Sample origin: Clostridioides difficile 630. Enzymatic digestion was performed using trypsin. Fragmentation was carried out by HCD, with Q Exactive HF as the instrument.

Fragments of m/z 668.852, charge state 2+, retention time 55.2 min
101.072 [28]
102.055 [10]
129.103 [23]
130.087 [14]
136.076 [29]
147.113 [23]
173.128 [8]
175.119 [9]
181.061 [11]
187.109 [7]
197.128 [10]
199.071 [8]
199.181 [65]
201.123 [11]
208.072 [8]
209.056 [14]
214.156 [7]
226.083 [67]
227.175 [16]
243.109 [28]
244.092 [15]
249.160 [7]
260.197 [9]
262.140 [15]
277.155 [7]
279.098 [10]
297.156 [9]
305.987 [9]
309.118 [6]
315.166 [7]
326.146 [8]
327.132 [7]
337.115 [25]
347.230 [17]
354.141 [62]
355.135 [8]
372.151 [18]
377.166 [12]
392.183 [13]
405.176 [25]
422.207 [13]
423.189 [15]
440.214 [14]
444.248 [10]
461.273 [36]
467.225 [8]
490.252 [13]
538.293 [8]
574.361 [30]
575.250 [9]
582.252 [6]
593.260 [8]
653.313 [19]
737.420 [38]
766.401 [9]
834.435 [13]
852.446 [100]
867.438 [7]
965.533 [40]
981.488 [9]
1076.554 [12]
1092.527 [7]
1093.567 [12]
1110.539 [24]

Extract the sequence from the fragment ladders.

Converting the precursor at m/z 668.852 (2+) to neutral mass gives 1335.689 Da.

y ladder, read from the C-terminal end, beginning with water plus a proton (19.018):
y1 147.113: +128.095 = K
y2 262.140: +115.027 = D
y3 377.166: +115.026 = D
y4 490.252: +113.086 = L/I
y5 653.313: +163.061 = Y
y6 766.401: +113.088 = L/I
y7 867.438: +101.037 = T
y8 981.488: +114.050 = N
y9 1110.539: +129.051 = E
Step from the last y ion to MH+: 226.16 = perhaps L/I + L/I

Putting the steps together: (226.16 Da)ENTLYLDDK. This is not a full sequence. L is written for L/I.

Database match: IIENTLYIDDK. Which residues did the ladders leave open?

II weighs 226.168, for the gap of 226.16.
Total: 1335.692 Da calculated, 1335.689 Da from the precursor.

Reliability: 99%
Assigned peaks: a2 at 199.181 | imm(Y) at 136.076 | y9 at 1110.539 | y1 at 147.113 | y1-H2O at 129.103 | y5 at 653.313 | b2 at 227.175 | y2 at 262.140 | y1-NH3 at 130.087 | internal YID at 392.183 | y4 at 490.252 | y3 at 377.166 | imm(E) at 102.055 | y8 at 981.488 | y6 at 766.401 | y7 at 867.438 | y9-H2O at 1092.527
Probably mixed in: ENQIDYINSIK/2 at m/z 668.84, with b2 at 244.092 | y2 at 260.197 | y3 at 347.230 | b3 at 372.151 | y4 at 461.273 | y6 at 737.420 | y7 at 852.446 | y8 at 965.533